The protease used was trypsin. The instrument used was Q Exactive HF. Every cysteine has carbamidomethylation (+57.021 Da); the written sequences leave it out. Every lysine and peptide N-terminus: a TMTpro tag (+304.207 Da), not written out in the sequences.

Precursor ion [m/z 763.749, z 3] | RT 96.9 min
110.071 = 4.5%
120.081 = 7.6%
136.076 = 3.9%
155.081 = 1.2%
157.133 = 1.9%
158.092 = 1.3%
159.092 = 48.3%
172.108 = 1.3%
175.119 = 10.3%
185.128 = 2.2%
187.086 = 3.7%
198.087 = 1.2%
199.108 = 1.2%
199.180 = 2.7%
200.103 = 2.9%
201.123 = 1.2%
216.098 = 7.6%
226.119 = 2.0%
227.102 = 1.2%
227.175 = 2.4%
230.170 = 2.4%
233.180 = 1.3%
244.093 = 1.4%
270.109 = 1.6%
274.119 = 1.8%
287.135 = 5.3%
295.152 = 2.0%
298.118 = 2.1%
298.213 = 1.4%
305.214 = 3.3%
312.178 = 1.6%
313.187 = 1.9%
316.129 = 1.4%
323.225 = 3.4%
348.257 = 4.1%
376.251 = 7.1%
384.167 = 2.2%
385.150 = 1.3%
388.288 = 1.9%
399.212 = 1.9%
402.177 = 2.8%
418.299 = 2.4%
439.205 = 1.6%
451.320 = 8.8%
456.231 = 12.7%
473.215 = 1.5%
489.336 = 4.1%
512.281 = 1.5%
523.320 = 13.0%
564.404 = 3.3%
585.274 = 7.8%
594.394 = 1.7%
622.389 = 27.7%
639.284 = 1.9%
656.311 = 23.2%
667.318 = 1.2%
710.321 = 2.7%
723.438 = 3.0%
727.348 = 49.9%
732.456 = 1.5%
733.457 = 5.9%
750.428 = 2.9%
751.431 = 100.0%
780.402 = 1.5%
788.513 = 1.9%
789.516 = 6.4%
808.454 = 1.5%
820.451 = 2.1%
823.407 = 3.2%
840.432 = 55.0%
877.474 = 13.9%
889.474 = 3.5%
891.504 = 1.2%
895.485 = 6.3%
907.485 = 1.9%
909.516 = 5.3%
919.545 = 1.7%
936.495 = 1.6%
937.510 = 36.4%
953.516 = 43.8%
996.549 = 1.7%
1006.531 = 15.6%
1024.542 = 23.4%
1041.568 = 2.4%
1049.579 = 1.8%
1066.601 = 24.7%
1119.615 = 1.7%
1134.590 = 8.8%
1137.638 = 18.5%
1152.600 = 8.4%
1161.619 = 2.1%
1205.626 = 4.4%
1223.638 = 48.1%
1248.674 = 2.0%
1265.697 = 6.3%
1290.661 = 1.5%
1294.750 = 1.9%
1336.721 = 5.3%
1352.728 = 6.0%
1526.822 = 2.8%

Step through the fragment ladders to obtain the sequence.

The precursor ion at m/z 763.749 carries charge 3+, so its neutral mass is 2288.225 Da.

y ladder (C-terminus first), start = water + proton (19.018):
y1 175.119: +156.101 = R
y2 312.178: +137.059 = H
y3 399.212: +87.034 = S
y4 456.231: +57.019 = G
y5 585.274: +129.043 = E
y6 656.311: +71.037 = A
y7 727.348: +71.037 = A
y8 840.432: +113.084 = L/I
y9 953.516: +113.084 = L/I
y10 1066.601: +113.085 = L/I
y11 1137.638: +71.037 = A
y12 1265.697: +128.059 = Q
y13 1352.728: +87.031 = S
From: last y ion; to: whole peptide (MH+); difference: 936.50 = unidentified residues

b ions read from the N-terminal end; the starting point is a proton (1.007):
b1 376.251: +375.244 = A with the terminal +304.21
b2 523.320: +147.069 = F
b3 622.389: +99.069 = V
b4 751.431: +129.042 = E
b5 937.510: +186.079 = W
b6 1024.542: +87.032 = S
b7 1152.600: +128.058 = Q
b8 1223.638: +71.038 = A
b9 1336.721: +113.083 = L/I

The spectrum matches AFVEWSQALLLAAEGSHR, whose calculated mass is 2288.224 Da. Telling L from I takes more than these masses.

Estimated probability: 0.99
Interpreted peaks: [(110.071, "immonium H"), (120.081, "immonium F"), (157.133, "internal AL-CO"), (158.092, "y1-NH3+"), (159.092, "immonium W"), (172.108, "internal QA-CO"), (175.119, "y1+"), (185.128, "internal AL"), (198.087, "internal SQ-H2O"), (199.180, "internal LL-CO"), (200.103, "internal QA"), (216.098, "internal SQ"), (227.175, "internal LL"), (274.119, "internal WS"), (287.135, "internal SQA"), (295.152, "y2-NH3+"), (298.118, "internal EW-H2O"), (298.213, "internal ALL"), (305.214, "intact tag"), (312.178, "y2+"), (313.187, "internal QAL"), (316.129, "internal EW"), (348.257, "a1+"), (376.251, "b1+"), (384.167, "internal WSQ-H2O"), (399.212, "y3+"), (402.177, "internal WSQ"), (439.205, "y4-NH3+"), (456.231, "y4+"), (473.215, "internal WSQA"), (523.320, "b2+"), (585.274, "y5+"), (594.394, "a3+"), (622.389, "b3+"), (639.284, "y6-NH3+"), (656.311, "y6+"), (710.321, "y7-NH3+"), (723.438, "a4+"), (727.348, "y7+"), (751.431, "b4+"), (823.407, "y8-NH3+"), (840.432, "y8+"), (909.516, "a5+"), (936.495, "y9-NH3+"), (937.510, "b5+"), (953.516, "y9+"), (996.549, "a6+"), (1006.531, "b6-H2O+"), (1024.542, "b6+"), (1049.579, "y10-NH3+"), (1066.601, "y10+"), (1134.590, "b7-H2O+"), (1137.638, "y11+"), (1152.600, "b7+"), (1205.626, "b8-H2O+"), (1223.638, "b8+"), (1248.674, "y12-NH3+"), (1265.697, "y12+"), (1336.721, "b9+"), (1352.728, "y13+")]